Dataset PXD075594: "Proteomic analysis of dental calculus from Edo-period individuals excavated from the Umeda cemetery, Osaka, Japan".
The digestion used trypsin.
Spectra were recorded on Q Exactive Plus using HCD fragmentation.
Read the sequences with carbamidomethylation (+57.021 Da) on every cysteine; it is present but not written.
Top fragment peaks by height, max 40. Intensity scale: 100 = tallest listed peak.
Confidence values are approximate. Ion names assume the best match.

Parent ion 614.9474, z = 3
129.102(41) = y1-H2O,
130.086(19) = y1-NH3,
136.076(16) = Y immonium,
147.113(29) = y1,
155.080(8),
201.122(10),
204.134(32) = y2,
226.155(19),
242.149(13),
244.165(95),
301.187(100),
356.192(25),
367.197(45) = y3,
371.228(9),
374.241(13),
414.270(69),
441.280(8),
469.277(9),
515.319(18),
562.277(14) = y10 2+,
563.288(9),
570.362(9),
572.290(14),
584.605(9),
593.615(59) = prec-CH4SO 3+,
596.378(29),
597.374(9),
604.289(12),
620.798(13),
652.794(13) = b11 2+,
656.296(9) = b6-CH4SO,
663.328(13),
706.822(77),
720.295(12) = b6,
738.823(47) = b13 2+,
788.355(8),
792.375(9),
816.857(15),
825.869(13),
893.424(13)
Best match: M[+15.9949]RQ[+0.9840]ASEIAERDGDYGK (85%)
PTMs: oxidation on M1 and deamidation on Q3
Molecular formula: C74H119N23O30S
Monoisotopic mass: 1841.8214 Da
Matched intensity: 34%
Cleavages seen: 5 of 15
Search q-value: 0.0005
Order taken from the database: M1-E6, I7-D11, G12-D13